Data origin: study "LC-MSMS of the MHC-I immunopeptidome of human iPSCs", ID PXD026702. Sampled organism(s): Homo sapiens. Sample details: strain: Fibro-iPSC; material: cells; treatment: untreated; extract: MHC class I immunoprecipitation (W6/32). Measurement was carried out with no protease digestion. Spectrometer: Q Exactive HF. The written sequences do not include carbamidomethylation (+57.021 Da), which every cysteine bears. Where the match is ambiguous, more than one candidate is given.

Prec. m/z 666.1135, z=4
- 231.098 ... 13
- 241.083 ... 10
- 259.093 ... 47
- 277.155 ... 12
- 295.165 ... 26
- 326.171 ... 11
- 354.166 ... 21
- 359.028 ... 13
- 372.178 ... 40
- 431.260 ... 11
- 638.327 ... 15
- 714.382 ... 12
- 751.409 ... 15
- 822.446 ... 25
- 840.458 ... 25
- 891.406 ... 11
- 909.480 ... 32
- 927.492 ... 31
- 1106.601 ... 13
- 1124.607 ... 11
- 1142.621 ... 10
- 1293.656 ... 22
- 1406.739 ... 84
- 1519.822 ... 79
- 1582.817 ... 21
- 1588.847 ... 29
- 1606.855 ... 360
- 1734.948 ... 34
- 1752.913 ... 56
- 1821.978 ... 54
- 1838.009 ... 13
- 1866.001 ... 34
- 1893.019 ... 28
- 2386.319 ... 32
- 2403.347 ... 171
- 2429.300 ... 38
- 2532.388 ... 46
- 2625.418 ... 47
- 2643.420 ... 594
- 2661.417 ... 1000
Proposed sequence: EEGARLLASKSLLNRYAVEGRDLT (very likely)
Chemical formula: C114H193N35O38
Monoisotopic mass: 2660.4246 Da
Mass error: +0.1 ppm
Matched intensity: 70%
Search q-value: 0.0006
Protein match: Translocon-associated protein subunit beta (SSR2, P43308)
Protein positions: 18-41
Labelled peaks:
1293.656,y11
1406.739,y12
1519.822,y13
1606.855,y14
1734.948,y15
1821.978,y16
1893.019,y17
2403.347,y22
2532.388,y23
259.093,b2
840.458,b8
927.492,b9
1142.621,b11
2429.300,b22
1588.847,y14-H2O
2386.319,y22-NH3
241.083,b2-H2O
638.327,b6-H2O
751.409,b7-H2O
822.446,b8-H2O
909.480,b9-H2O
1124.607,b11-H2O
231.098,a2
2661.417,precursor